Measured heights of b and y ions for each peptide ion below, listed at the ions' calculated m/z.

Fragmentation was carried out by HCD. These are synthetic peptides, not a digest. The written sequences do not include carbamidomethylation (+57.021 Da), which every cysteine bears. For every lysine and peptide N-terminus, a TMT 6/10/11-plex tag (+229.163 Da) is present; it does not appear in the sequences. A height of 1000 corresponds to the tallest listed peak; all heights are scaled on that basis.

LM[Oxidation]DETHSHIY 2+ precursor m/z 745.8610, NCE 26
1196.56[20] "b8"
1148.47[10] "y9"
1059.50[220] "b7"
972.47[180] "b6"
886.41[60] "y7"
835.41[70] "b5"
757.36[40] "y6"
734.36[60] "b4"
656.32[30] "y5"
655.32[880] "b9^2"
605.32[100] "b3"
598.78[1000] "b8^2"
530.25[110] "b7^2"
519.26[100] "y4"
486.74[50] "b6^2"
432.22[130] "y3"
343.25[30] "b1"
295.17[20] "y2"

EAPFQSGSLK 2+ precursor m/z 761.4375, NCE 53
720.45[20] "y5"
674.37[20] "b4"
633.41[20] "y4"
576.39[10] "y3"
527.30[50] "b3"
489.36[40] "y2"
430.25[230] "b2"
376.28[170] "y1"
359.21[1000] "b1"

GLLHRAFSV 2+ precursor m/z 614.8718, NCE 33
942.55[100] "y8"
829.47[440] "y7"
716.38[440] "y6"
650.42[460] "b4"
579.32[260] "y5"
556.33[600] "b8^2"
513.36[600] "b3"
512.82[680] "b7^2"
439.28[320] "b6^2"
403.76[1000] "b5^2"
400.28[720] "b2"
325.71[320] "b4^2"
287.19[380] "b1"
205.12[220] "y2"

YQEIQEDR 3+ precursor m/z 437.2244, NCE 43
660.33[140] "y5"
650.33[230] "b3"
547.25[320] "y4"
521.29[440] "b2"
419.19[160] "y3"
290.15[250] "y2"
175.12[1000] "y1"

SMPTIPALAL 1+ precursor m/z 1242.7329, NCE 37
1040.60[30] "b8"
927.52[80] "b7"
856.48[30] "b6"
759.43[330] "b5"
646.34[1000] "b4"
545.30[120] "b3"
484.31[60] "y5"
448.24[900] "b2"
317.20[600] "b1"
316.22[10] "y3"
203.14[30] "y2"

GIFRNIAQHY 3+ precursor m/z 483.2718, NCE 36
1129.67[80] "b8"
1001.61[140] "b7"
930.57[30] "b6"
817.49[20] "b5"
703.45[10] "b4"
633.87[40] "b9^2"
565.34[1000] "b8^2"
547.34[60] "b3"
518.24[20] "y4"
501.31[560] "b7^2"
465.79[220] "b6^2"
409.25[210] "b5^2"
400.28[130] "b2"
352.23[90] "b4^2"
319.14[190] "y2"
287.19[40] "b1"
182.08[90] "y1"

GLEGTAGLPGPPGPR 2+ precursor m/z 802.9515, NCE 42
1430.78[40] "b14"
1318.71[40] "y14"
1205.63[90] "y13"
1082.60[110] "b10"
1076.58[260] "y12"
1025.58[30] "b9"
1019.56[50] "y11"
928.53[360] "b8"
918.52[120] "y10"
847.48[150] "y9"
815.45[1000] "b7"
790.46[60] "y8"
758.42[310] "b6"
687.39[320] "b5"
677.37[570] "y7"
603.32[20] "y13^2"
586.34[220] "b4"
580.32[90] "y6"
529.32[420] "b3"
523.30[280] "y5"
426.25[140] "y4"
400.28[470] "b2"
329.19[70] "y3"
287.19[960] "b1"
272.17[170] "y2"
175.12[190] "y1"

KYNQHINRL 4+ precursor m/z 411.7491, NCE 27
652.39[120] "y5"
565.33[260] "b5^2"
515.33[640] "y4"
496.80[1000] "b4^2"
452.93[20] "b7^3"
432.77[420] "b3^2"
414.92[40] "b6^3"
402.25[630] "y3"
377.22[200] "b5^3"
375.75[80] "b2^2"
326.70[190] "y5^2"
294.22[40] "b1^2"
288.20[10] "y2"
258.17[10] "y4^2"

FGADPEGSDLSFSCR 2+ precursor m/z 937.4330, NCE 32
1497.63[40] "y14"
1369.57[30] "y12"
1305.62[20] "b11"
1254.54[760] "y11"
1218.58[30] "b10"
1157.49[10] "y10"
1105.50[120] "b9"
1028.45[100] "y9"
990.47[10] "b8"
971.43[10] "y8"
903.44[10] "b7"
884.39[20] "y7"
846.42[60] "b6"
769.37[260] "y6"
656.28[30] "y5"
620.32[1000] "b4"
569.25[20] "y4"
505.30[80] "b3"
434.26[60] "b2"
422.18[20] "y3"
377.24[100] "b1"
335.15[20] "y2"
175.12[60] "y1"

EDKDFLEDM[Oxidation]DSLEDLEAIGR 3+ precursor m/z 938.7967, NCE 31
1479.66[67] "y13"
1364.64[133] "y12"
1320.64[133] "b19^2"
1235.58[133] "b17^2"
1217.60[200] "y11"
1200.06[133] "b16^2"
1171.08[133] "y18^2"
1135.54[67] "b15^2"
1102.57[533] "y10"
1079.00[533] "b14^2"
1021.49[133] "b13^2"
1015.54[200] "y9"
956.97[133] "b12^2"
856.91[533] "b10^2"
799.39[133] "b9^2"
773.42[133] "y7"
725.88[1000] "b8^2"
668.36[400] "b7^2"
658.39[533] "y6"
603.84[200] "b6^2"
547.30[200] "b5^2"
473.77[867] "b4^2"
416.26[267] "y4"
232.14[133] "y2"
175.12[133] "y1"

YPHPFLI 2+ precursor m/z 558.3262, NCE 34
871.47[10] "b5"
627.35[1000] "b3"
492.78[100] "b6^2"
490.29[120] "b2"
489.31[80] "y4"
436.24[350] "b5^2"
393.23[320] "b1"
392.25[10] "y3"
362.70[130] "b4^2"
245.19[70] "y2"

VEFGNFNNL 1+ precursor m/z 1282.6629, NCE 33
1151.57[190] "b8"
1037.53[260] "b7"
954.43[10] "y8"
923.48[290] "b6"
825.39[10] "y7"
776.41[680] "b5"
662.37[360] "b4"
605.35[450] "b3"
507.26[20] "y4"
458.28[1000] "b2"
360.19[20] "y3"
329.24[540] "b1"
246.14[10] "y2"

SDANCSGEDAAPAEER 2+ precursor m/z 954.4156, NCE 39
1476.60[180] "y14"
1405.56[50] "y13"
1307.54[170] "b11"
1291.52[60] "y12"
1236.50[210] "b10"
1165.46[460] "b9"
1131.49[90] "y11"
1050.44[60] "b8"
1044.46[80] "y10"
921.39[80] "b7"
864.37[110] "b6"
858.40[120] "y8"
777.34[100] "b5"
743.37[1000] "y7"
672.33[120] "y6"
617.31[200] "b4"
601.29[350] "y5"
503.27[140] "b3"
432.23[670] "b2"
317.20[140] "b1"
304.16[500] "y2"
175.12[420] "y1"